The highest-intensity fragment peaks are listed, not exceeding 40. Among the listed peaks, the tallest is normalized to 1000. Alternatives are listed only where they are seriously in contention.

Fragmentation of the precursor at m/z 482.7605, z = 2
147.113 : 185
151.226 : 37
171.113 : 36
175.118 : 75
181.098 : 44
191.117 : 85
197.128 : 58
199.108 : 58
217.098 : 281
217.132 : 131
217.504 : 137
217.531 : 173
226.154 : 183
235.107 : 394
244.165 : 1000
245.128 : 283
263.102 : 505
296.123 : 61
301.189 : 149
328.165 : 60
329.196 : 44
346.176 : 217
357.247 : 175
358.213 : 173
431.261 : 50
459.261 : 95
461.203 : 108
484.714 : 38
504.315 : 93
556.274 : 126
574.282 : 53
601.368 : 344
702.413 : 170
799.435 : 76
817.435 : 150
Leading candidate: FDTPFLPK
Probability correct: 99%
Not ruled out: -
Modifications: none | Chemical formula: C48H69N9O12 | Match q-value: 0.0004 | Protein: Ribosomal RNA processing protein 1 homolog B (RRP1B, Q14684) | Residues: 645-652 | Species: Homo sapiens | Order not shown by the fragments: none
Ion assignments: 147.113 is y1 | 244.165 is y2 | 357.247 is y3 | 504.315 is y4 | 601.368 is y5 | 301.189 is y5++ | 702.413 is y6 | 817.435 is y7 | 263.102 is b2 | 461.203 is b4 | 226.154 is y2-H2O | 799.435 is y7-H2O | 235.107 is a2 | 171.113 is TP-CO internal | 181.098 is TP-H2O internal | 199.108 is TP internal | 217.132 is PF-CO internal | 245.128 is PF internal | 328.165 is TPF-H2O internal | 346.176 is TPF internal | 358.213 is PFL internal | 459.261 is TPFL internal

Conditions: The origin of the sample is Homo sapiens. Recorded for this sample: material: cells; extract: streptavidin pull-down of biotinylated proteins. Protease used: trypsin. Source instrument: Q Exactive HF. Note that fragments of known charge are reported as if singly charged.